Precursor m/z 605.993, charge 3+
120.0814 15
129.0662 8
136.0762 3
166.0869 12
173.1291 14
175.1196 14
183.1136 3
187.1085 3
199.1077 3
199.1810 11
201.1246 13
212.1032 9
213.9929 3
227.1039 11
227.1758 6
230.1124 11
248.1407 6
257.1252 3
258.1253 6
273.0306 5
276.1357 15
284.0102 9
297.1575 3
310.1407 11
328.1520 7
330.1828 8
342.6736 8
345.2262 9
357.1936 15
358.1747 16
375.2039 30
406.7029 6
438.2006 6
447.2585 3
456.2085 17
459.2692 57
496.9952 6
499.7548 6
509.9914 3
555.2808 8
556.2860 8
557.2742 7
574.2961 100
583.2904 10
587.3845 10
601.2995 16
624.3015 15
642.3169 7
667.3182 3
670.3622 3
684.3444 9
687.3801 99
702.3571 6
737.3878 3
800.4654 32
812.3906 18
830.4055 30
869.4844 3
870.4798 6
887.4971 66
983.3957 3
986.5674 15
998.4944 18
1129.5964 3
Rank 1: QFVPETQVSLLDNGLR 99%
PTMs: none | Chemical formula: C80H130N22O26 | Calculated monoisotopic mass: 1814.9527 Da | Explained intensity: 83% | Bonds covered: 11 of 15 | Protein match: Cytochrome b-c1 complex subunit 1, mitochondrial (UQCRC1, P31930) | Stretches of unproven order: Q1-F2, P4-E5, T6-Q7, G14-L15
Fragment ions: y5 = 574.2961; y6 = 687.3801; y8 = 887.4971; y4 = 459.2692; y7 = 800.4654; b3 = 375.2039; b7 = 830.4055; b7-18 = 812.3906; b9-18 = 998.4944; int PETQ = 456.2085; b3-17 = 358.1747; b5 = 601.2995; b2 = 276.1357; b3-18 = 357.1936; imm F = 120.0814; y9 = 986.5674; y1 = 175.1196; int SL-28 = 173.1291; int SL = 201.1246; int PET-18 = 310.1407; int LL-28 = 199.1810; int PE = 227.1039; int TQ = 230.1124; b5-18 = 583.2904; int TQ-18 = 212.1032; y3 = 345.2262; b6-18 = 684.3444; y5-18 = 556.2860; int PETQV = 555.2808; y5-17 = 557.2742; int PET = 328.1520; int LL = 227.1758; b2-18 = 258.1253; a2 = 248.1407; int VS = 187.1085; y8-18 = 869.4844; int SL-18 = 183.1136; b10 = 1129.5964; int PE-28 = 199.1077

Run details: The analysed material came from Homo sapiens. Fragmentation by HCD.